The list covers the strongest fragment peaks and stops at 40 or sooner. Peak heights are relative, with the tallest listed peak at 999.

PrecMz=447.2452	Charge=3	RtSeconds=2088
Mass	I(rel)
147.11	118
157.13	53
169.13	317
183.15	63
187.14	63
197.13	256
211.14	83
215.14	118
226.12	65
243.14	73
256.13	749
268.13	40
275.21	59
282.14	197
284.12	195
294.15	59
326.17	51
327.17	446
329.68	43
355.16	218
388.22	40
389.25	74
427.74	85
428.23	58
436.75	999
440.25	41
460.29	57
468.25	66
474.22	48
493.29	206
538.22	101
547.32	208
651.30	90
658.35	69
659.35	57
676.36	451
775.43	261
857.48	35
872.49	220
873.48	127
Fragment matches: 147.11 is y1, 275.21 is y2, 389.25 is y3, 460.29 is y4, 547.32 is y5, 676.36 is y6, 775.43 is y7, 388.22 is y7 2+, 872.49 is y8, 436.75 is y8 2+, 493.29 is y9 2+, 284.12 is b3, 355.16 is b4, 468.25 is b5, 658.35 is y6-H2O, 329.68 is y6-H2O 2+, 427.74 is y8-H2O 2+, 428.23 is y8-NH3 2+, 256.13 is a3, 327.17 is a4, 440.25 is a5, 169.13 is internal-PV-CO, 183.15 is internal-LP-CO, 197.13 is internal-PV, 211.14 is internal-LP, 268.13 is internal-N(-17.03)VA, 326.17 is internal-PVE
Interpretation: SN(-17.03)VALPVESANKK
Match probability: 70%
Other contenders: anything else (confidence 30%)

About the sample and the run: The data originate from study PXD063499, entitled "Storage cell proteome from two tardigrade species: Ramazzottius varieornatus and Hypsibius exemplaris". The study's record names Ramazzottius varieornatus and Hypsibius exemplaris. Conditions of this sample: material: storage cells; treatment: starved 48 h. Cleavage enzyme: trypsin. MS instrument: Orbitrap Exploris 480 | fragmentation: HCD.